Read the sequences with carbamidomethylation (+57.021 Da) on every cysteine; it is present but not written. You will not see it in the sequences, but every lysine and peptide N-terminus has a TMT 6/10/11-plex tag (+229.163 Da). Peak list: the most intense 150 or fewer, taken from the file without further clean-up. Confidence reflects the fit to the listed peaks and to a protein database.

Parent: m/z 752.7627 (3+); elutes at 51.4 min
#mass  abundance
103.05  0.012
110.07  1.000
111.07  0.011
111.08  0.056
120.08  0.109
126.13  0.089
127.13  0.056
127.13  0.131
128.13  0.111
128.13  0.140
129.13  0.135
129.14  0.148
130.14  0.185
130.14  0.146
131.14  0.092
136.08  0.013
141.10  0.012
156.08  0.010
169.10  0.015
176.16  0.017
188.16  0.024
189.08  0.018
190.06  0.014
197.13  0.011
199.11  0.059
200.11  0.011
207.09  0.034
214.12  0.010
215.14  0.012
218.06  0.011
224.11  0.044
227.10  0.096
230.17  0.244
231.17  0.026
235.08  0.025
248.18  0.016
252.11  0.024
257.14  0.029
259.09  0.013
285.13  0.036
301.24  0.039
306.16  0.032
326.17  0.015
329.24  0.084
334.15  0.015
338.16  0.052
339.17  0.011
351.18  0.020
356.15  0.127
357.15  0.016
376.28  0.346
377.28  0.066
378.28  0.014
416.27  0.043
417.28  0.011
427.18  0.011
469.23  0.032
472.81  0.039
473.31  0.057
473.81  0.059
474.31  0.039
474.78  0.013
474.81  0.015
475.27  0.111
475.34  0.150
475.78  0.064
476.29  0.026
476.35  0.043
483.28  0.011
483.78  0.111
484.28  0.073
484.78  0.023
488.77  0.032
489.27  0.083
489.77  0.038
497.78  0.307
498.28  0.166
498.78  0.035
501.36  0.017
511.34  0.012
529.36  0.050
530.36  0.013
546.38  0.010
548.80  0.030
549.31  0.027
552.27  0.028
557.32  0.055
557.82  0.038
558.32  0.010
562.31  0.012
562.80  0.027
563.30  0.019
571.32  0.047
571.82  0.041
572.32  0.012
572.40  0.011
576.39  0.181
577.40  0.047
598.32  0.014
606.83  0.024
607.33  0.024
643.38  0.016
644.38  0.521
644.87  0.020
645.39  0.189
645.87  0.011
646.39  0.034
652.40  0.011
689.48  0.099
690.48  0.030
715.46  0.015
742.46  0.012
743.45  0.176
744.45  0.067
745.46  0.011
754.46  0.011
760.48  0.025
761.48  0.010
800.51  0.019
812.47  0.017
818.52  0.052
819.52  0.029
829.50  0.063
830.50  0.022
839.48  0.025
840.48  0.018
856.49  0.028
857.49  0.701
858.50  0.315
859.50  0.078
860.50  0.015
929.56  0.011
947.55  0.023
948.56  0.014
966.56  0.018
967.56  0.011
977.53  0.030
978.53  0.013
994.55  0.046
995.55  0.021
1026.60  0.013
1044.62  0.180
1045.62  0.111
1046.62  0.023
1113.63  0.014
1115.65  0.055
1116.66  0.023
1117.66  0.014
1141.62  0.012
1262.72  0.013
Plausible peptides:
1) VSLDVNHFAPEELTVK, very strong
Molecular formula: C97[13C]8H168N22[15N]2O30 | Share of listed intensity explained: 86% | Cleavages seen: 15 of 15 | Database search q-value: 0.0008 | Protein: Heat shock protein beta-1 (Hspb1, P14602) | Residues: 101-116 | Measured neutral mass: 2255.266 Da | Order not fixed by the main ion series: none
Identified fragments: 110.07 -> immonium H, 111.08 -> immonium H iso1, 120.08 -> immonium F, 126.13 -> reporter ion, 127.13 -> reporter ion, 127.13 -> reporter ion, 128.13 -> reporter ion, 128.13 -> reporter ion, 129.13 -> reporter ion, 129.14 -> reporter ion, 130.14 -> reporter ion, 130.14 -> reporter ion, 131.14 -> reporter ion, 141.10 -> internal-AP-CO, 169.10 -> internal-AP, 197.13 -> internal-LT-H2O, 199.11 -> internal-PE-CO, 200.11 -> internal-PE-CO iso1, 214.12 -> internal-VN, 215.14 -> internal-LT, 224.11 -> internal-NH-CO, 227.10 -> internal-PE, 230.17 -> tag ion, 231.17 -> tag ion iso1, 252.11 -> internal-NH, 257.14 -> internal-HF-CO, 259.09 -> internal-EE, 285.13 -> internal-HF, 301.24 -> a1+, 329.24 -> b1+, 351.18 -> internal-VNH, 356.15 -> internal-PEE, 357.15 -> internal-PEE iso1, 376.28 -> y1+, 377.28 -> y1+ iso1, 378.28 -> y1+ iso2, 416.27 -> b2+, 417.28 -> b2+ iso1, 427.18 -> internal-APEE, 469.23 -> internal-PEEL, 475.34 -> y2+, 476.35 -> y2+ iso1, 488.77 -> b7-H2O++, 489.27 -> b7-NH3++, 489.77 -> b7-NH3++ iso1, 497.78 -> b7++, 498.28 -> b7++ iso1, 498.78 -> b7++ iso2, 501.36 -> a3+, 511.34 -> b3-H2O+, 529.36 -> b3+, 530.36 -> b3+ iso1, 562.31 -> b8-H2O++, 562.80 -> b8-NH3++, 563.30 -> b8-NH3++ iso1, 571.32 -> b8++, 571.82 -> b8++ iso1, 572.32 -> b8++ iso2, 576.39 -> y3+, 577.40 -> y3+ iso1, 598.32 -> b9-NH3++, 606.83 -> b9++, 607.33 -> b9++ iso1, 644.38 -> b4+, 645.39 -> b4+ iso1, 646.39 -> b4+ iso2, 689.48 -> y4+, 690.48 -> y4+ iso1, 715.46 -> a5+, 743.45 -> b5+, 744.45 -> b5+ iso1, 745.46 -> b5+ iso2, 800.51 -> y5-H2O+, 818.52 -> y5+, 819.52 -> y5+ iso1, 829.50 -> a6+, 830.50 -> a6+ iso1, 839.48 -> b6-H2O+, 840.48 -> b6-H2O+ iso1, 857.49 -> b6+, 858.50 -> b6+ iso1, 859.50 -> b6+ iso2, 860.50 -> b6+ iso3, 929.56 -> y6-H2O+, 947.55 -> y6+, 948.56 -> y6+ iso1, 966.56 -> a7+, 967.56 -> a7+ iso1, 977.53 -> b7-NH3+, 978.53 -> b7-NH3+ iso1, 994.55 -> b7+, 995.55 -> b7+ iso1, 1026.60 -> y7-H2O+, 1044.62 -> y7+, 1045.62 -> y7+ iso1, 1046.62 -> y7+ iso2, 1113.63 -> a8+, 1115.65 -> y8+, 1116.66 -> y8+ iso1, 1117.66 -> y8+ iso2, 1141.62 -> b8+, 1262.72 -> y9+

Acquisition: Derived from Mus musculus. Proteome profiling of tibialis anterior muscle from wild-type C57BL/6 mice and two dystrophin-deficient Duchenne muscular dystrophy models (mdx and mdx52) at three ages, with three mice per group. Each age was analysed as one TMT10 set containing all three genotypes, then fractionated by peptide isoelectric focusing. Sample conditions: strain: C57BL/6 background; material: tibialis anterior muscle; health: mixed: healthy and Duchenne muscular dystrophy models; time: 80 weeks of age; multiplexed genotypes: wild type, mdx, mdx52 (3 mice each); fraction: IEF fraction 66. Enzymatic digestion was performed using trypsin. Data were collected with HCD fragmentation on Q Exactive.